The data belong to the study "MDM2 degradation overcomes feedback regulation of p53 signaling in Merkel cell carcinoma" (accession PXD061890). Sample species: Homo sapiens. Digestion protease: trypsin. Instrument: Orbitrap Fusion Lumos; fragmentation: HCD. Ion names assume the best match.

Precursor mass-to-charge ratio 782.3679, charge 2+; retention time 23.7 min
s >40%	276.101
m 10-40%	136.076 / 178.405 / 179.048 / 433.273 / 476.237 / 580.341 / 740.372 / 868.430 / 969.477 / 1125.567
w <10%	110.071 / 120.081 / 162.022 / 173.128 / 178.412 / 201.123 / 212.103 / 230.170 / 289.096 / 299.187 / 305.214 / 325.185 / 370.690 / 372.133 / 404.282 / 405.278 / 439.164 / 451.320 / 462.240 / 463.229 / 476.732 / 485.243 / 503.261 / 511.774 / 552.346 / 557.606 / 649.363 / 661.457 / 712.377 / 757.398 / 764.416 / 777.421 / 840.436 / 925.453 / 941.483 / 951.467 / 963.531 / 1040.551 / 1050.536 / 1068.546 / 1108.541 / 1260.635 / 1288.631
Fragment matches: 179.048: y_1 +C(+57.02) | 276.101: y_2 +P | 439.164: y_3 +Y | 433.273: b_1 +(+304.21)-Q | 580.341: b_2 +F | 740.372: b_3 +C(+57.02) | 868.430: b_4 +Q | 969.477: b_5 +T | 1068.546: b_6 +V | 1125.567: b_7 +G | 1288.631: b_8 +Y | 951.467: b_5-H2O | 1050.536: b_6-H2O | 1108.541: b_7-NH3 | 405.278: a_1 | 552.346: a_2 | 712.377: a_3 | 840.436: a_4 | 941.483: a_5 | 1040.551: a_6 | 1260.635: a_8 | 173.128: internal TV-CO | 201.123: internal TV | 289.096: internal C(+57.02)Q | 120.081: imm(F) | 136.076: imm(Y) | 305.214: intact tag
Shortlist:
* (+304.21)-QFC(+57.02)QTVGYPC(+57.02) (0.99)
Modified residues: a TMTpro tag on the N-terminus, carbamidomethylation on C3 and carbamidomethylation on C10; Molecular formula: C62[13C]7H103N15[15N]2O20S2; Theoretical neutral mass: 1562.7182 Da; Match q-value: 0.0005; Protein: Multifunctional protein CAD (CAD, P27708); Residues: 1076-1085; Precursor neutral mass: 1562.721 Da; Specificity: one end was not made by the enzyme; Order not fixed by the main ion series: none